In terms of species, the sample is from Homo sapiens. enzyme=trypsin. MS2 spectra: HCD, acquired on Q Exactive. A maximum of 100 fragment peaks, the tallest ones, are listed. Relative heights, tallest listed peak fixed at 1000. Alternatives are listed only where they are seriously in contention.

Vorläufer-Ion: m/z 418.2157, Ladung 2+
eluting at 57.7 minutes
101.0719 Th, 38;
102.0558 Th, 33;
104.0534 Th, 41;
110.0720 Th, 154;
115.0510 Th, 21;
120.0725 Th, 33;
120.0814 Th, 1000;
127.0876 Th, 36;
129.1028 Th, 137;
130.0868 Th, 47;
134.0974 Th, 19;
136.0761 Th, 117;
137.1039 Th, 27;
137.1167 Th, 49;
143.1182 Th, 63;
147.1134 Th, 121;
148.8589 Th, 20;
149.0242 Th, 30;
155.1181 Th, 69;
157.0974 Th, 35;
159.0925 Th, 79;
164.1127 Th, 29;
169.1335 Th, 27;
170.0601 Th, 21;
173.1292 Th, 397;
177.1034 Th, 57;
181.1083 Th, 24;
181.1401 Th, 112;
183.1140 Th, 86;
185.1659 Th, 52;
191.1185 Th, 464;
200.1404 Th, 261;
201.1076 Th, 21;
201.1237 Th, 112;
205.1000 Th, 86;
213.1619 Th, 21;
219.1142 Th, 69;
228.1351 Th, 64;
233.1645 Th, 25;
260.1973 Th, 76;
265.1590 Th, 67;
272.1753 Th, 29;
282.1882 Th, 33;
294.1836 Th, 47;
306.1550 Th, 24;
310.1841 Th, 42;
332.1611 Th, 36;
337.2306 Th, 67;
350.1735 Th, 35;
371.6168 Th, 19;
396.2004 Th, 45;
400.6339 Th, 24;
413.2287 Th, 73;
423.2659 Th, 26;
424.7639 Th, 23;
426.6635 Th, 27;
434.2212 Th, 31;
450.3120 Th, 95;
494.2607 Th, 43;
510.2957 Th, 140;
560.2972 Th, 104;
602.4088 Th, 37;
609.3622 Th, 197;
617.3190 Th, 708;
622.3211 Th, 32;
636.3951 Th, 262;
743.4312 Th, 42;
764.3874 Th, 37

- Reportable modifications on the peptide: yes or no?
  Yes (a heavy SILAC label on R7).

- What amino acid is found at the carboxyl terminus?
  Arginine, i.e. R.

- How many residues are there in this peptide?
  7 residues.

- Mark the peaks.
  181.14 → y1 +R(+6.02)
282.19 → y2 +T
413.23 → y3 +M
560.30 → y4 +F
617.32 → y5 +G
764.39 → y6 +F
219.11 → b2 +AF
164.11 → y1-17
265.16 → y2-17
396.20 → y3-17
191.12 → a2
177.10 → internal-FG-28
205.10 → internal-FG
104.05 → immonium M
120.08 → immonium F

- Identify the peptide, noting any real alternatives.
  * AFGFMTR(+6.02) (0.99)

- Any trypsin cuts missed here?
  No missed sites.